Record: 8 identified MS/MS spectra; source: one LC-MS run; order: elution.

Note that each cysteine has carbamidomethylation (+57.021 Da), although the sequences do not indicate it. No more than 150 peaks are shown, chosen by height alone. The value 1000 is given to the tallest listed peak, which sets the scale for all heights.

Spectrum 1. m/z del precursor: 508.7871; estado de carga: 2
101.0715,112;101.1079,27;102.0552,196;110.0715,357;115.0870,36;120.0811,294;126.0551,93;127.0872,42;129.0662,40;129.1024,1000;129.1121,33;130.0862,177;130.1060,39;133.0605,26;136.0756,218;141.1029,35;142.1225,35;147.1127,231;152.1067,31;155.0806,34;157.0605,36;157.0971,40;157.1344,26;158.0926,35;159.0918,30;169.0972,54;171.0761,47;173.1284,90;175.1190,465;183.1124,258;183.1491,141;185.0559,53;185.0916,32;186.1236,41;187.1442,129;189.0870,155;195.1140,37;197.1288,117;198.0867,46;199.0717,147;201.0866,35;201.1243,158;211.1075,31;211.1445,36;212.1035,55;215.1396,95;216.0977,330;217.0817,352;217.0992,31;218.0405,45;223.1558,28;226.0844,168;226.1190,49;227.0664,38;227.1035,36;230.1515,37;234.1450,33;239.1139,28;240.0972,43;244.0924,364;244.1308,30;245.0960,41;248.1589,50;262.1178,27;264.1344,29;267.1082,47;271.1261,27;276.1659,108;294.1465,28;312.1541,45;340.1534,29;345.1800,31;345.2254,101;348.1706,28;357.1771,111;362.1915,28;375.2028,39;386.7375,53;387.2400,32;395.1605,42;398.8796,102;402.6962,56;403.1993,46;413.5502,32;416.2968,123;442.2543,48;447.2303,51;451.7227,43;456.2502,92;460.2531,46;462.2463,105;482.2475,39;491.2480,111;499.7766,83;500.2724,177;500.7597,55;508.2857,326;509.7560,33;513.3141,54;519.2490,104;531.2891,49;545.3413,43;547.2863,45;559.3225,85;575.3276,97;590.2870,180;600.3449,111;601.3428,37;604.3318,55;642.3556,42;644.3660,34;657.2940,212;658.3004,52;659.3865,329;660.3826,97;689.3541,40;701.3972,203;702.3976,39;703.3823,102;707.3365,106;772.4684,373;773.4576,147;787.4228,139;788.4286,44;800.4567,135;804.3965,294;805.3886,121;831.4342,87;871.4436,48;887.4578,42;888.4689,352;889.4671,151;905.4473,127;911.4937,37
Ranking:
#1 KGQQLWTR, 0.90
Protein's organism: Mus musculus; Measured neutral mass: 1015.560 Da; Stretches of unproven order: none
Peaks accounted for:
175.1190: y1
276.1659: y2
462.2463: y3
575.3276: y4
703.3823: y5
831.4342: y6
888.4689: y7
186.1236: b2
158.0926: y1-NH3
871.4436: y7-NH3
169.0972: b2-NH3
101.1079: a1
499.7766: p-H2O²⁺
500.2724: p-NH3²⁺
101.0715: imm Q
129.1121: imm R
159.0918: imm W
889.4671: y7+i

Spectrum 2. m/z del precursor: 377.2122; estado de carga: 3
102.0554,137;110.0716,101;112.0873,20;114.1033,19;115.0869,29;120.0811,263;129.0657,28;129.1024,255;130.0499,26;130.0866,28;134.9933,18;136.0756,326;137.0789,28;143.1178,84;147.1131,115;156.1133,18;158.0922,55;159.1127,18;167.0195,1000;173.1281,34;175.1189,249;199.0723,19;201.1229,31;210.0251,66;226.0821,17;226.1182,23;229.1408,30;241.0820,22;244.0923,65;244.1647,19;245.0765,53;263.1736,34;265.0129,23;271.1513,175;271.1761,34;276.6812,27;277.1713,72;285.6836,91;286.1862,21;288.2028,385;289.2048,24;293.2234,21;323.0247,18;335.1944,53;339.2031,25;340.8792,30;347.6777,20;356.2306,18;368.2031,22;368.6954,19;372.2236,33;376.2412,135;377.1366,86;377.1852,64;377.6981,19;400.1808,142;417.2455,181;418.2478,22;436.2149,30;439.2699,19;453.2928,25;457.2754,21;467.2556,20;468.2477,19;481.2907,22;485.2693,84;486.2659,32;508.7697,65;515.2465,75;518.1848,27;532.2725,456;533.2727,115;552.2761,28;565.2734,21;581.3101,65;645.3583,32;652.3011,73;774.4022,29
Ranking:
#1 QAALTLEVER, 0.90
Protein's organism: Mus musculus; Measured neutral mass: 1128.615 Da; Stretches of unproven order: Q1-T5, E7-E9
Peaks accounted for:
175.1189: y1
532.2725: y4
645.3583: y5
485.2693: b5
158.0922: y1-NH3
515.2465: y4-NH3
467.2556: b5-H2O
468.2477: b5-NH3
457.2754: a5
102.0554: imm E
112.0873: imm R-NH3
533.2727: y4+i

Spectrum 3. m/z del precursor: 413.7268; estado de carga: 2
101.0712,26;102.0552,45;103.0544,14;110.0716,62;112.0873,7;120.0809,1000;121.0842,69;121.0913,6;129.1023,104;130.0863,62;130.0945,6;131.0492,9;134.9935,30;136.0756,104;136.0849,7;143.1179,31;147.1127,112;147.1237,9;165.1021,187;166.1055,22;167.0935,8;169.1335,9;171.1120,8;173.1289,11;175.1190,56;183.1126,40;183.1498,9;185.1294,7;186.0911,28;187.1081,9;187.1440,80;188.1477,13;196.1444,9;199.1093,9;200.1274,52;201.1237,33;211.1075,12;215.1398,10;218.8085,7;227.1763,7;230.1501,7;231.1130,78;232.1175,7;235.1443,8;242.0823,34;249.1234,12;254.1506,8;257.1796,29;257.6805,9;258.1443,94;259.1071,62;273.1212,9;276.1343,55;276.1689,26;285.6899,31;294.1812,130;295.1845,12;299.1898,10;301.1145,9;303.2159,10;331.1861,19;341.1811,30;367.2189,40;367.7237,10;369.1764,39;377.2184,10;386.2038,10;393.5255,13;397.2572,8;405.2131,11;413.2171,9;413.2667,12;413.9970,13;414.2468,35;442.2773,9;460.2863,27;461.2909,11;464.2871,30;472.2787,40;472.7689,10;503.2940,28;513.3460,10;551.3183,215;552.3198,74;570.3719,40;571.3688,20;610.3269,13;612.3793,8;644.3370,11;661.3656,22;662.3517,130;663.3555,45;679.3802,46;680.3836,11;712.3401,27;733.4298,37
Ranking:
#1 FQSGLFK, 0.99
Protein's organism: Mus musculus; Measured neutral mass: 825.439 Da; Stretches of unproven order: G4-L5
Peaks accounted for:
147.1127: y1
294.1812: y2
464.2871: y4
551.3183: y5
679.3802: y6
276.1343: b2
129.1023: y1-H2O
130.0863: y1-NH3
276.1689: y2-H2O
661.3656: y6-H2O
662.3517: y6-NH3
331.1861: y6-H2O²⁺
259.1071: b2-NH3
405.2131: p-NH3²⁺
143.1179: int(GL-CO)
171.1120: int(GL)
258.1443: int(SGL)
273.1212: int(QSG)
386.2038: int(QSGL)
101.0712: imm Q
120.0809: imm F
121.0842: imm F+i
295.1845: y2+i
552.3198: y5+i
663.3555: y6-NH3+i
680.3836: y6+i

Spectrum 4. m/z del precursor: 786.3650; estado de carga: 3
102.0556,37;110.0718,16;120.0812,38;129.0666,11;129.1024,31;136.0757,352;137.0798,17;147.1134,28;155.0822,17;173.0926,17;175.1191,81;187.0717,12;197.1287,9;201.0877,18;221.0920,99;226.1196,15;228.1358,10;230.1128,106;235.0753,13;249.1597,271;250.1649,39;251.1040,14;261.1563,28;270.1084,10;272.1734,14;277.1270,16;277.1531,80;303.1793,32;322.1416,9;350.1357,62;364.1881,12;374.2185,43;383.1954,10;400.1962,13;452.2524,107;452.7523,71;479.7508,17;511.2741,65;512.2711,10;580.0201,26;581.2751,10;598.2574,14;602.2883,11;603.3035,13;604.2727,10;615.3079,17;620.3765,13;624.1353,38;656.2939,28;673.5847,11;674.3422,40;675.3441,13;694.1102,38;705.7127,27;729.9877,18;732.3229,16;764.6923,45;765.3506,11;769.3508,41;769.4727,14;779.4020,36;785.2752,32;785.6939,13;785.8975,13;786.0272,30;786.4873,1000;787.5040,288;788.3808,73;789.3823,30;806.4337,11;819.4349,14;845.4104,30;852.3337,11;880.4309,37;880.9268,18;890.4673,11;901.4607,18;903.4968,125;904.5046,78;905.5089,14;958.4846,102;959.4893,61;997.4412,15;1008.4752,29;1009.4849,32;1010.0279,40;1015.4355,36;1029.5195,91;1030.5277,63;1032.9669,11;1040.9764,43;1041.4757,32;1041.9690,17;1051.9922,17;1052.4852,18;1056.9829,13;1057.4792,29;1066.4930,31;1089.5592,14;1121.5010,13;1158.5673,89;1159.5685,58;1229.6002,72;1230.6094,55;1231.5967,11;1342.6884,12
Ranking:
#1 LYSSM(+15.99)SDTNLAEAGLNYHAQR, 0.99
Protein's organism: Mus musculus; Measured neutral mass: 2356.073 Da; Stretches of unproven order: L1-Y2, S4-M5, S6-D7, T8-N9
Peaks accounted for:
175.1191: y1
303.1793: y2
374.2185: y3
511.2741: y4
674.3422: y5
788.3808: y6
901.4607: y7
958.4846: y8
479.7508: y8²⁺
1029.5195: y9
1158.5673: y10
1229.6002: y11
615.3079: y11²⁺
1342.6884: y12
779.4020: y14²⁺
880.4309: y16²⁺
997.4412: y18²⁺
1040.9764: y19²⁺
277.1531: b2
364.1881: b3
598.2574: b5
249.1597: a2
129.0666: int(AG)
173.0926: int(AE-CO)
201.0877: int(AE)
228.1358: int(NL)
235.0753: int(SM(+15.99))
251.1040: int(YS)
102.0556: imm E
110.0718: imm H
136.0757: imm Y
137.0798: imm Y+i
250.1649: a2+i
675.3441: y5+i
789.3823: y6+i
880.9268: y16²⁺+i
959.4893: y8+i
1030.5277: y9+i
1041.4757: y19²⁺+i
1041.9690: y19²⁺+2i
1159.5685: y10+i
1230.6094: y11+i

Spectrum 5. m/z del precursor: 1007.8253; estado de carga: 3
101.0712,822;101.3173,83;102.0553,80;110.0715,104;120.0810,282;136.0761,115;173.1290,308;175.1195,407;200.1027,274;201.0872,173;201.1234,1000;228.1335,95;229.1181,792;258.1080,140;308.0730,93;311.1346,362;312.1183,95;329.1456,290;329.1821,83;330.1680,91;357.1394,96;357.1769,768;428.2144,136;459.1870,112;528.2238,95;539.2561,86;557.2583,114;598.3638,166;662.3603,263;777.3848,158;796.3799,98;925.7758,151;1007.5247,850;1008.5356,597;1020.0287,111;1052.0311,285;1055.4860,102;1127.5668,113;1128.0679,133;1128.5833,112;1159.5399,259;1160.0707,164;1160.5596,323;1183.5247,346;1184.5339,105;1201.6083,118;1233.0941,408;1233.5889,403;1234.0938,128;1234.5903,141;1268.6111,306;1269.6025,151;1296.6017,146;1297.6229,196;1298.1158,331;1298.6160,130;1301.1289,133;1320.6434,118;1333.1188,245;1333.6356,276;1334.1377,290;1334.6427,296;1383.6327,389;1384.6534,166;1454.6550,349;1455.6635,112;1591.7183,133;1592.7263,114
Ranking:
#1 VEQAEFSELNLVAHADGTYAVDM(+15.99)QVLR, 0.90
Protein's organism: Mus musculus; Measured neutral mass: 3020.454 Da; Stretches of unproven order: V1-E2, F6-A13, H14-A15, G17-V21, M23-L26
Peaks accounted for:
175.1195: y1
662.3603: y5
777.3848: y6
1268.6111: y11
1383.6327: y12
1591.7183: y14
796.3799: y14²⁺
1233.0941: y22²⁺
1297.6229: y23²⁺
1333.1188: y24²⁺
229.1181: b2
357.1769: b3
428.2144: b4
557.2583: b5
598.3638: y5-CH4SO
539.2561: b5-H2O
201.1234: a2
329.1821: a3
200.1027: int(QA)
201.0872: int(AE)
228.1335: int(LN)
258.1080: int(EQ)
311.1346: int(EQA-H2O)
329.1456: int(EQA)
101.0712: imm Q
102.0553: imm E
110.0715: imm H
120.0810: imm F
136.0761: imm Y
1233.5889: y22²⁺+i
1234.0938: y22²⁺+2i
1234.5903: y22²⁺+3i
1298.1158: y23²⁺+i
1298.6160: y23²⁺+2i
1592.7263: y14+i

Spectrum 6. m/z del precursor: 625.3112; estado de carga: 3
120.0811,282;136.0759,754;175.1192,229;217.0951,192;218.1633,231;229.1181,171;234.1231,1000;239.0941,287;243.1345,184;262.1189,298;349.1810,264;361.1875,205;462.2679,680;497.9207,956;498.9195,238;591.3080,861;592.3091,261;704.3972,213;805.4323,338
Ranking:
#1 NFVESLYDTTLELSSR, 0.99
Protein's organism: Mus musculus; Measured neutral mass: 1872.912 Da; Stretches of unproven order: N1-F2, E4-T9
Peaks accounted for:
175.1192: y1
349.1810: y3
462.2679: y4
591.3080: y5
704.3972: y6
805.4323: y7
262.1189: b2
361.1875: b3
234.1231: a2
229.1181: int(VE)
243.1345: int(LE)
120.0811: imm F
136.0759: imm Y
592.3091: y5+i

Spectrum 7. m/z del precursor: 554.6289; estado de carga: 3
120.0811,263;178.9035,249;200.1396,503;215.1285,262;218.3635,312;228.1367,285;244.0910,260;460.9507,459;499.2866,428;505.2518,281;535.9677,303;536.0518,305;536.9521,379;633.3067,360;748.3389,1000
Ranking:
#1 NLLVTM(+15.99)LIDQLCGR, 0.90
Protein's organism: Mus musculus; Measured neutral mass: 1660.865 Da; Stretches of unproven order: N1-L2, L3-I8, L11-R14
Peaks accounted for:
505.2518: y4
633.3067: y5
748.3389: y6
228.1367: b2
200.1396: a2
244.0910: int(DQ)

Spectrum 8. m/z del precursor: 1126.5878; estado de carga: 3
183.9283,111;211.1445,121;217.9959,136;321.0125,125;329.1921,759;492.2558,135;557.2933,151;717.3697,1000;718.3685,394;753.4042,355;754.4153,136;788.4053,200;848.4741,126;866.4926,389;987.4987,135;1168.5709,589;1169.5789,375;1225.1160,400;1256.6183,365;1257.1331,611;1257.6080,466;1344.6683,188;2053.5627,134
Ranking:
#1 GSLADLPLVPPTSAPLEFLDPLM(+15.99)GAAAPQYPGR, 0.90
Protein's organism: Mus musculus; Measured neutral mass: 3376.742 Da; Stretches of unproven order: G1-L6, P7-V9, P10-D20, P21-M23, G24-A26, P28-Q29, P31-R33
Peaks accounted for:
329.1921: y3
492.2558: y4
717.3697: y6
788.4053: y7
987.4987: y10
1344.6683: y13
1256.6183: y24²⁺
557.2933: b6
866.4926: b9
848.4741: b9-H2O
211.1445: int(LP)
718.3685: y6+i

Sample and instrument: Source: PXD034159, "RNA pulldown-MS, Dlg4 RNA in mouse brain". The sample was prepared from Mus musculus. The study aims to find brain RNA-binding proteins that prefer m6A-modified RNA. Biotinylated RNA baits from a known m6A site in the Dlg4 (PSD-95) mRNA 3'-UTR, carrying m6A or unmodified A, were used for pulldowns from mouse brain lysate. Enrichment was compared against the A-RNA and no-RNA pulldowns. Sample conditions: material: brain lysate; extract: RNA pulldown eluate (biotin elution). For digestion, trypsin was used. The instrument used was Q Exactive HF.